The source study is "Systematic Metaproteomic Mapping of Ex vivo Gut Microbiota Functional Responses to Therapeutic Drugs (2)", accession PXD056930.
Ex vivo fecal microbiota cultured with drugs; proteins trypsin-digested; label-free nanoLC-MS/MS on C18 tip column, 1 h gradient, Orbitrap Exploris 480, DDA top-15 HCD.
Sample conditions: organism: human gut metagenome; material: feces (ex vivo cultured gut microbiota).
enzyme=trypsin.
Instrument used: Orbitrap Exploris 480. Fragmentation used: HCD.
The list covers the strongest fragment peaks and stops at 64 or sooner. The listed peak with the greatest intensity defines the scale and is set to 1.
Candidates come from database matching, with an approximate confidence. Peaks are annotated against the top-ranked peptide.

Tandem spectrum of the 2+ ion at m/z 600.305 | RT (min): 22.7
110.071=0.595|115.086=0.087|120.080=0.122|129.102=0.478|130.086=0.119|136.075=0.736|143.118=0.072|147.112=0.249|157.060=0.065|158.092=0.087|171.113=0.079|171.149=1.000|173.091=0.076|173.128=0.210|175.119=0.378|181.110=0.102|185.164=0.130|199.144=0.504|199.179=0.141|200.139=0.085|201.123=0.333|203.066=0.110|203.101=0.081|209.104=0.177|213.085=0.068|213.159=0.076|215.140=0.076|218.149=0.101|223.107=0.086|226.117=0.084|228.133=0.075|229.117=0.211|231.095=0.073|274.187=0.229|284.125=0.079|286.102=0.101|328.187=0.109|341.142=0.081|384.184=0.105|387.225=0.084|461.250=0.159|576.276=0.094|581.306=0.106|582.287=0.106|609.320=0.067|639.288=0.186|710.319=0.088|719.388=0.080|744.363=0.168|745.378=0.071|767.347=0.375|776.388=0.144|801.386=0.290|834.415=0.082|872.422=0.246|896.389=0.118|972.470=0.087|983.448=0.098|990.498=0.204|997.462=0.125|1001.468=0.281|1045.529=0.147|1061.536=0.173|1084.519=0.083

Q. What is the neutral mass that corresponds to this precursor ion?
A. 1198.595 Da, which is the difference m/z − 1.00728 multiplied by 2.

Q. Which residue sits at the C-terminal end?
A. It is lysine (K).

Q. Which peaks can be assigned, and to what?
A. 147.11 [y1] | 461.25 [y3] | 576.28 [y4] | 744.36 [y6] | 801.39 [y7] | 872.42 [y8] | 1001.47 [y9] | 199.14 [b2] | 328.19 [b3] | 129.10 [y1-H2O] | 130.09 [y1-NH3] | 983.45 [y9-H2O] | 171.15 [a2] | 226.12 [internal AGP] | 284.13 [internal PAD] | 341.14 [internal GPAD]

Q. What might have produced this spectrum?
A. VVEAGPADWQK
ID confidence: almost certain
Not ruled out: -

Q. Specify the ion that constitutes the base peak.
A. The ion a2 accounts for m/z 171.149: the first 2 residues (VV), charge 1+, minus CO.

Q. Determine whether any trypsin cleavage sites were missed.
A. No, none.